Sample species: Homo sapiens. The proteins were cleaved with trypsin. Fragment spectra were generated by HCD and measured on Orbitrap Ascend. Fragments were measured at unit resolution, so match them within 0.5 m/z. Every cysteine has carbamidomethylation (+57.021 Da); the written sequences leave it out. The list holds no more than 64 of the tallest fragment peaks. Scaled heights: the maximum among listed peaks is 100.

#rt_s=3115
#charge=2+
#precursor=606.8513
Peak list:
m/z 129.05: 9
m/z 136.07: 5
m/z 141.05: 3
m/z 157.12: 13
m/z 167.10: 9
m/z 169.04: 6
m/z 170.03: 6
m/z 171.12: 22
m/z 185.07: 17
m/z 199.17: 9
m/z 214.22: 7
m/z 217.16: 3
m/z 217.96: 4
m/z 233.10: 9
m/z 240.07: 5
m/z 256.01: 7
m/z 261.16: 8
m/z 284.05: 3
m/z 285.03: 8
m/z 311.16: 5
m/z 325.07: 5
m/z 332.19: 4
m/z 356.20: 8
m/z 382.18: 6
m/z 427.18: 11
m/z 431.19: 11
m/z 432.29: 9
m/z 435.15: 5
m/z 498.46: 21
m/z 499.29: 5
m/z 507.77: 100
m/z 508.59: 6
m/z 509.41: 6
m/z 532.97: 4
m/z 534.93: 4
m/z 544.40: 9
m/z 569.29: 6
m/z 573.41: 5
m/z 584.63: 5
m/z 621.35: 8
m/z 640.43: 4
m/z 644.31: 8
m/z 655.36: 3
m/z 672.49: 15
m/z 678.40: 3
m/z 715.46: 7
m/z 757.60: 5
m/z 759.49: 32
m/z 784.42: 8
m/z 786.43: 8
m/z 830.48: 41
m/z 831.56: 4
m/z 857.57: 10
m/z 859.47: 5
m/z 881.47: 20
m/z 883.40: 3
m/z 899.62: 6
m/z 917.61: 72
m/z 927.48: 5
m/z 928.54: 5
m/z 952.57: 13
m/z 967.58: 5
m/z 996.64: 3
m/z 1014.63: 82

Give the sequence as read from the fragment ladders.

A neutral mass of 1211.688 Da follows from the precursor at m/z 606.8513 with charge 2+.

y-ion series, C-terminus onward, starting at 19.018 (water plus a proton):
y? 185.07: +166.05 = a stretch of undetermined residues
y? 431.19: +246.12 = a gap that could be D + M, or F + V, or M(+15.99) + V
y? 544.40: +113.21 = L/I
y? 672.49: +128.09 = K/Q
y? 759.49: +87.00 = S
y? 830.48: +70.99 = A
y? 917.61: +87.13 = S
y? 1014.63: +97.02 = P
From the last y ion to the intact peptide (MH+): 198.07 = a gap that could be P + T, or V + V

Result: {198.07}PSAS(K/Q)L{246.12}{166.05}, incomplete where a mass is shown. L stands for leucine or isoleucine, which have the same mass.

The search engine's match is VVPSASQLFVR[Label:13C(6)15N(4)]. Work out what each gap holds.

198.07 = VV (calculated 198.137)
246.12 = FV (calculated 246.137)
166.05 = R[Label:13C(6)15N(4)] (calculated 166.109)
Total: 1211.690 Da calculated, 1211.688 Da from the precursor.

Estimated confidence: firm
What each peak is:
* 167.10 = y1-18
* 171.12 = a2
* 185.07 = y1
* 199.17 = b2
* 431.19 = y3
* 507.77 = y9^2+
* 544.40 = y4
* 655.36 = y5-17
* 672.49 = y5
* 759.49 = y6
* 830.48 = y7
* 831.56 = y7 isotope
* 899.62 = y8-18
* 917.61 = y8
* 996.64 = y9-18
* 1014.63 = y9